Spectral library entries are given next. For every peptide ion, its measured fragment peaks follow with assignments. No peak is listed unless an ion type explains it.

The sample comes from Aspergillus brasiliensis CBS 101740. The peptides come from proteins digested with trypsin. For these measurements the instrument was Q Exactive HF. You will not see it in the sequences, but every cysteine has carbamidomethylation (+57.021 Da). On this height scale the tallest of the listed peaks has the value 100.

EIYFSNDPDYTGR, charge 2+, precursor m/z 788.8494
120.081 <28%> immonium F
136.076 <62%> immonium Y
175.119 <4%> y1
215.139 <52%> a2
225.123 <5%> b2-H2O
232.139 <6%> y2
235.106 <5%> internal FS
243.134 <35%> b2
283.144 <21%> internal YF-CO
311.139 <7%> internal YF
333.185 <9%> y3
388.186 <12%> b3-H2O
406.198 <6%> b3
496.252 <21%> y4
708.330 <100%> y6
823.357 <10%> y7
937.393 <14%> y8
1007.406 <4%> y9-NH3
1024.430 <41%> y9
1171.500 <26%> y10
1317.518 <4%> y11-NH3
1334.553 <19%> y11
Reliability: 99%